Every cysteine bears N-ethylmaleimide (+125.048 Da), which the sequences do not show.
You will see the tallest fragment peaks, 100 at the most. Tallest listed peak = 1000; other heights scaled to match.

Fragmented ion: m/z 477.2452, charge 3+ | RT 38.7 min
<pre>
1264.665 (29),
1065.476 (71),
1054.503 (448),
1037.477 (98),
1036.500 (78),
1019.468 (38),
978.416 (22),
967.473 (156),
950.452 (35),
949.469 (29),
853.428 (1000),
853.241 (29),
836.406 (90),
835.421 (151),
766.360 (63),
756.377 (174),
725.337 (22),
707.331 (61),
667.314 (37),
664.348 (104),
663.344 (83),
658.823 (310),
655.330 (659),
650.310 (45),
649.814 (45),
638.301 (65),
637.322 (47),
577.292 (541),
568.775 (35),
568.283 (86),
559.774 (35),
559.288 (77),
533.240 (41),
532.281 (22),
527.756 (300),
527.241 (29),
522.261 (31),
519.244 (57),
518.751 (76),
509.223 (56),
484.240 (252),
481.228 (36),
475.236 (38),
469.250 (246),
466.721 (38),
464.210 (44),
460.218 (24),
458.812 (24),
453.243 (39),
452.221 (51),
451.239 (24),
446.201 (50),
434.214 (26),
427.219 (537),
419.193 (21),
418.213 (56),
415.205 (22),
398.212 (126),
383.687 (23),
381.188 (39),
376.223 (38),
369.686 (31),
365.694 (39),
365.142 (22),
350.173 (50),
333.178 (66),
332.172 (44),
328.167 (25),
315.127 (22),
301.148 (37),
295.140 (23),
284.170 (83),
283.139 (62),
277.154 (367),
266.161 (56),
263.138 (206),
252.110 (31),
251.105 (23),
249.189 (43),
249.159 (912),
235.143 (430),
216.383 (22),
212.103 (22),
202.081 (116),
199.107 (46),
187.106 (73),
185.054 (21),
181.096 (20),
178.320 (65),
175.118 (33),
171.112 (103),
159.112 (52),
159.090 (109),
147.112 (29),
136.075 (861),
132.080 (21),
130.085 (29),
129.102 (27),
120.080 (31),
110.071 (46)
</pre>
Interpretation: IYVSNPTWANHK
How sure: very strong, 99%
Not ruled out: none
Mods: none; Elemental formula: C66H96N18O18; Matched intensity: 87%; Cleavages seen: 11 of 11; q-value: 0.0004
Marked peaks:
- 853.428: y7
- 249.159: a2
- 136.075: Y immonium
- 655.330: y5
- 577.292: b5
- 427.219: y7(2+)
- 1054.503: y9
- 235.143: int(YV-28)
- 277.154: b2
- 658.823: y11(2+)
- 527.756: y9(2+)
- 484.240: y8(2+)
- 469.250: y4
- 263.138: int(YV)
- 756.377: y6
- 967.473: y8
- 835.421: y7-18
- 398.212: y3
- 202.081: int(SN)
- 159.090: W immonium
- 171.112: int(PT-28)
- 1037.477: y9-17
- 836.406: y7-17
- 568.283: y10-18(2+)
- 284.170: y2
- 1036.500: y9-18
- 559.288: b5-18
- 518.751: y9-18(2+)
- 187.106: int(VS)
- 638.301: y5-17
- 283.139: int(VSN-18)
- 519.244: y9-17(2+)
- 418.213: y7-18(2+)
- 509.223: int(WANH)
- 266.161: y2-18
- 159.112: int(VS-28)
- 452.221: y4-17
- 350.173: int(YVS)
- 110.071: H immonium
- 199.107: int(PT)
- 650.310: y11-17(2+)
- 649.814: y11-18(2+)
- 464.210: int(YVSN)
- 381.188: y3-17
- 475.236: y8-18(2+)
- 376.223: b3
- 301.148: int(VSN)
- 568.775: y10-17(2+)
- 950.452: y8-17
- 252.110: int(NH)
- 369.686: y6-18(2+)
- 949.469: y8-18
- 130.085: y1-17
- 147.112: y1
- 129.102: y1-18
- 328.167: y5(2+)
- 451.239: y4-18
- 212.103: int(NP)
- 181.096: int(PT-18)

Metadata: Species listed for the study: Yarrowia lipolytica and Rhodotorula toruloides. Recorded for this sample: strain: IFO0880; material: cells; method: label-free data-dependent acquisition, Orbitrap Fusion Lumos. Proteins were subjected to digestion with trypsin. Ion dissociation was performed by HCD.